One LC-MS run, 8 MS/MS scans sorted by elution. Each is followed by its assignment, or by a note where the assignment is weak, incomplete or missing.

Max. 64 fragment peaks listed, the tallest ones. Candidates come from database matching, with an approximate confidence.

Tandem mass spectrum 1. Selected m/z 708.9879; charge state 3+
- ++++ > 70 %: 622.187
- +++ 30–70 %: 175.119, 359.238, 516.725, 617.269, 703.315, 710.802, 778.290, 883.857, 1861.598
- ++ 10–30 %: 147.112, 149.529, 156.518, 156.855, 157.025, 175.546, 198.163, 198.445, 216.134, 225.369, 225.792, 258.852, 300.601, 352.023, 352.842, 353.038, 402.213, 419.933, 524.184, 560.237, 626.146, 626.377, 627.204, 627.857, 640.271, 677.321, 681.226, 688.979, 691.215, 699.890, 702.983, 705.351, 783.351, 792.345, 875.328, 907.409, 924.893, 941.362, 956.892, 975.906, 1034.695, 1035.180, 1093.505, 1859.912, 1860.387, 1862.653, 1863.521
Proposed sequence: NSSRDSGRGDSVSDSGSDALR
Conf.: 90%
PTMs: none
From protein: Programmed cell death protein 4 (PDCD4, Q53EL6)
Position in protein: 66-86
Measured neutral mass: 2123.942 Da
Fragment ions:
mz,ion
175.12,y1
359.24,y3
516.73,b10++
560.24,b5
702.98,parent-H2O+++
703.32,parent-NH3+++
705.35,y7
710.80,b14++
783.35,y16++
875.33,b18-NH3++
883.86,b18++
907.41,y9
975.91,b20++
1093.51,y11

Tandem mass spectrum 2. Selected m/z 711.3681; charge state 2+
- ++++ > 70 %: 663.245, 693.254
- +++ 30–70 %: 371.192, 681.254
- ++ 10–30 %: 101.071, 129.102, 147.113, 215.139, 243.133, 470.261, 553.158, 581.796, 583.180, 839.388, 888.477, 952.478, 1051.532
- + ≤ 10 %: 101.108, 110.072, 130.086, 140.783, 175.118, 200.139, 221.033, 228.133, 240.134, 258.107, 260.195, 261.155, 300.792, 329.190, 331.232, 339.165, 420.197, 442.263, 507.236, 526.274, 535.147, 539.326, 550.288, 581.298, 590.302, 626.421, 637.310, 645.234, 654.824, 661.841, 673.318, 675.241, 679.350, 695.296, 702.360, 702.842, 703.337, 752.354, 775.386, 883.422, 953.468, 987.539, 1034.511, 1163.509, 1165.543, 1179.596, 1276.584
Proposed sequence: LEQVLSSM[+15.9949]KENK
Conf.: 99%
PTMs: oxidation on M8
From protein: Isocitrate dehydrogenase [NAD] subunit beta, mitochondrial (IDH3B, O43837)
Position in protein: 97-108
Measured neutral mass: 1420.722 Da
Fragment ions:
mz,ion
101.07,Imm-Q
101.11,Imm-K
129.10,y1-H2O
130.09,y1-NH3
147.11,y1
215.14,a2
243.13,b2
261.16,y2
371.19,b3
420.20,y7++
442.26,a4
470.26,b4
526.27,y9++
581.30,b10++
581.80,y10-NH3++
590.30,y10++
654.82,y11++
702.36,parent-H2O++
702.84,parent-NH3++
752.35,y6
775.39,y7-CH4SO
839.39,y7
888.48,y8-CH4SO
952.48,y8
987.54,y9-CH4SO
1034.51,y9-NH3
1051.53,y9
1179.60,y10

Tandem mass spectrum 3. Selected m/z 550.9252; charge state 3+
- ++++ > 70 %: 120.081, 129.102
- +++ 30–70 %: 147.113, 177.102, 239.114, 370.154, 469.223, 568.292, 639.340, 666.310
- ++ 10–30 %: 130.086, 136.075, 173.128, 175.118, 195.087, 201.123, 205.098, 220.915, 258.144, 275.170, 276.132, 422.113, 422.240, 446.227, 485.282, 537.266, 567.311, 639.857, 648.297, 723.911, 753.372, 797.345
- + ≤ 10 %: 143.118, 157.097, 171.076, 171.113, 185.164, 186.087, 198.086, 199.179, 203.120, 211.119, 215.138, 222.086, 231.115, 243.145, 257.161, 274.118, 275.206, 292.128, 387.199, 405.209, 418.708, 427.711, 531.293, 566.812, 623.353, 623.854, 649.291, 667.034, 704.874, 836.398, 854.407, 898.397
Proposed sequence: THMVVANTMEDFQK
Conf.: 99%
PTMs: none
From protein: Bifunctional glutamate/proline--tRNA ligase (EPRS1, P07814)
Position in protein: 1422-1435
Measured neutral mass: 1649.754 Da
Fragment ions:
mz,ion
120.08,Imm-F
129.10,y1-H2O
130.09,y1-NH3
143.12,int VA-CO
147.11,y1
171.11,int VA
186.09,int AN
203.12,int MV-CO
211.12,a2
231.12,int MV
239.11,b2
257.16,y2-H2O
258.14,y2-NH3
275.17,y2
276.13,int FQ
370.15,b3
405.21,y3-NH3
418.71,b8-H2O++
422.24,y3
427.71,b8++
469.22,b4
537.27,y4
568.29,b5
648.30,y5-H2O
666.31,y5
753.37,b7
797.35,y6
898.40,y7

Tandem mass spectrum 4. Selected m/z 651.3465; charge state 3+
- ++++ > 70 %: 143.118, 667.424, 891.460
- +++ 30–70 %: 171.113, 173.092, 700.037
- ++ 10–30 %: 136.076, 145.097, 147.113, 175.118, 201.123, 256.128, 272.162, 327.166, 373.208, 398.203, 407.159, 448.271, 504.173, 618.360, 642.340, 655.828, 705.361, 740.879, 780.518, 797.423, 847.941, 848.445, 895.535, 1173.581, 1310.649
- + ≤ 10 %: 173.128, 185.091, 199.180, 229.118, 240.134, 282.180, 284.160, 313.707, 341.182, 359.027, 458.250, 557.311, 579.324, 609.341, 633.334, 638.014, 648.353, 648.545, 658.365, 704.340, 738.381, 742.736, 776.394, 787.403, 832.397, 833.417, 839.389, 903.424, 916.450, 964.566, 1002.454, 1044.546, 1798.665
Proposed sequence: AVSTIAVHEKEESLWPR
Conf.: 99%
PTMs: none
From protein: Integrator complex assembly factor WDR73 (WDR73, Q6P4I2)
Position in protein: 122-138
Measured neutral mass: 1951.018 Da
Fragment ions:
mz,ion
143.12,a2
171.11,b2
175.12,y1
240.13,b3-H2O
341.18,b4-H2O
373.21,int STIA
458.25,y3
655.83,y10++
658.37,y5
705.36,y11++
740.88,y12++
787.40,y6
797.42,y13++
847.94,y14++
848.45,y14++ isotope
891.46,y15++
916.45,y7
1044.55,y8
1173.58,y9
1310.65,y10

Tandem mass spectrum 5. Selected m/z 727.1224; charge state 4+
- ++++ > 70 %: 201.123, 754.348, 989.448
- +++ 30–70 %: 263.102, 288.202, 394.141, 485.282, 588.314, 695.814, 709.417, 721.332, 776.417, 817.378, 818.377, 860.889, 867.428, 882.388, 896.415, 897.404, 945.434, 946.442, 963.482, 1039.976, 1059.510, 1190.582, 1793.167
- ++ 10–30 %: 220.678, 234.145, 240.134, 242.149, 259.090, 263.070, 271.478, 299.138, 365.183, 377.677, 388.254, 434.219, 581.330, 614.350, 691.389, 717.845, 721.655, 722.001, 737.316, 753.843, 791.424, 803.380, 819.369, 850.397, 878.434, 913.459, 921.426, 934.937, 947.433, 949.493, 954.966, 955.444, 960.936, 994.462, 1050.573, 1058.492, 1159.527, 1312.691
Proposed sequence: NPQREEIIGNGEQQYVYLKDGDVIK
Conf.: 60%
Alternative assignments: other 40%
Measured neutral mass: 2904.460 Da
Fragment ions:
mz,ion
377.68,b6++
434.22,b7++
737.32,b6-NH3
754.35,b6
850.40,b7-NH3
867.43,b7
954.97,y17-NH3++
963.48,y17++
1050.57,y9
1190.58,b11-H2O

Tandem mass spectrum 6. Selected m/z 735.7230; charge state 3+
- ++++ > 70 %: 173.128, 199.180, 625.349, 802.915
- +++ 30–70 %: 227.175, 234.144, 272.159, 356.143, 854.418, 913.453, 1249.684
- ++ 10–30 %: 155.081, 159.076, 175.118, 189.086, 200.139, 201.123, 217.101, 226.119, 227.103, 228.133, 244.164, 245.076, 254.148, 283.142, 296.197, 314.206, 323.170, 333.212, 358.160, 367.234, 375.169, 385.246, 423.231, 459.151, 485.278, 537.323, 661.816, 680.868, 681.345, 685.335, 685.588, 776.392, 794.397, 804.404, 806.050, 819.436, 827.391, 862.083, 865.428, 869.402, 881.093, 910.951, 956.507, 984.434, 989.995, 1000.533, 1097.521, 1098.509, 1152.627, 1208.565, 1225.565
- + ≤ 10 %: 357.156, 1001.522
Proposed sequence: LLSALCPEEPPVHSSAQIVSK
Conf.: 99%
PTMs: none
From protein: Translation initiation factor eIF2B subunit gamma (EIF2B3, Q9NR50)
Position in protein: 329-349
Measured neutral mass: 2204.147 Da
Fragment ions:
mz,ion
159.08,int SA
173.13,int LS-CO
199.18,a2
201.12,int LS
217.10,int LC
227.10,int PE
227.18,b2
234.14,y2
254.15,int LSA-H2O
272.16,int LSA
296.20,b3-H2O
314.21,b3
333.21,y3
356.14,int PEE
367.23,b4-H2O
375.17,int SALC
385.25,b4
459.15,int CPEE
625.35,y12++
680.87,y13-H2O++
681.35,y13-NH3++
794.40,y15-NH3++
802.92,y15++
854.42,y16++
910.95,y17++
956.51,y9
990.00,y19++
1152.63,y11
1249.68,y12

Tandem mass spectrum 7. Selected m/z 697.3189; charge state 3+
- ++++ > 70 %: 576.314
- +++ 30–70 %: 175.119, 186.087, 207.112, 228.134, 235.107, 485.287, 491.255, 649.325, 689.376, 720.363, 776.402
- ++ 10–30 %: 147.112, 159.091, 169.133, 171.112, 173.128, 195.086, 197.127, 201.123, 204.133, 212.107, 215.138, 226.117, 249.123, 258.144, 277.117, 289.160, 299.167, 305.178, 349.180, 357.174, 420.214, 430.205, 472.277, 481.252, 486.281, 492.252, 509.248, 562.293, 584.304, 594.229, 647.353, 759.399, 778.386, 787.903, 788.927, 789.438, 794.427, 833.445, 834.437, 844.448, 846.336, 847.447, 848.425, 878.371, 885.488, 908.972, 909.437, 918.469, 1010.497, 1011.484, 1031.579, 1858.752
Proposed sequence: YAACNAVGQMATDFAPGFQK
Conf.: 90%
PTMs: none
From protein: Importin-5 (IPO5, O00410)
Position in protein: 417-436
Measured neutral mass: 2088.935 Da
Fragment ions:
mz,ion
147.11,y1
207.11,a2
226.12,int APG
228.13,int AVG
235.11,b2
258.14,y2-NH3
430.21,int PGFQ
576.31,y5
594.23,b6
647.35,y6
794.43,y7
878.37,b9
909.44,y8
1010.50,y9

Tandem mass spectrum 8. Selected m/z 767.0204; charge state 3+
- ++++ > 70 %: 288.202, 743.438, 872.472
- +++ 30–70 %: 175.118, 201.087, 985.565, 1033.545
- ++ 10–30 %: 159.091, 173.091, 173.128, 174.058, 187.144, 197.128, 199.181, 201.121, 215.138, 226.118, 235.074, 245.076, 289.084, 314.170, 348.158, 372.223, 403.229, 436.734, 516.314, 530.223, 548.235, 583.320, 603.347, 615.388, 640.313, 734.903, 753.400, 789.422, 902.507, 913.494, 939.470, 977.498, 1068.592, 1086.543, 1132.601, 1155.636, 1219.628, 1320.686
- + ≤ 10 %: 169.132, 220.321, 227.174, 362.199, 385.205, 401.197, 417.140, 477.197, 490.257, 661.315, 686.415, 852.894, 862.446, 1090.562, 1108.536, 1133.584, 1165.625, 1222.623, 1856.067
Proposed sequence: [+42.0106]-MDEQSQGMQGPPVPQFQPQK
Conf.: 90%
PTMs: acetylation on the N-terminus
From protein: Serine/threonine-protein kinase Nek7 (NEK7, Q8TDX7)
Position in protein: 1-20
Measured neutral mass: 2298.039 Da
Fragment ions:
mz,ion
174.06,b1
289.08,b2
372.22,y3
436.73,y7++
583.32,y10++
1165.63,y10
Further peaks fit a co-eluting peptide: AEISM[+15.9949]LEGAVLDIR, 2+, precursor 766.90. Ions: y1 175.12, b2 201.09, y2 288.20, b3 314.17, y3 403.23, y4 516.31, b5 548.24, y6 686.42, y7 743.44, y9 985.57, y10 1132.60, y11 1219.63

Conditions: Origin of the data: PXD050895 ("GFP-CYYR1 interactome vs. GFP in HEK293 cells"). Taxon: Homo sapiens. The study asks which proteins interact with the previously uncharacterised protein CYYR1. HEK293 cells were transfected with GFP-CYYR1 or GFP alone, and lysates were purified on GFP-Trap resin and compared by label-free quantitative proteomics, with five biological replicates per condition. Experimental condition: strain: HEK293; material: cell lysate; extract: GFP-Trap affinity pull-down. Proteolysis was carried out with trypsin. Which instrument and fragmentation? Q Exactive HF-X and HCD.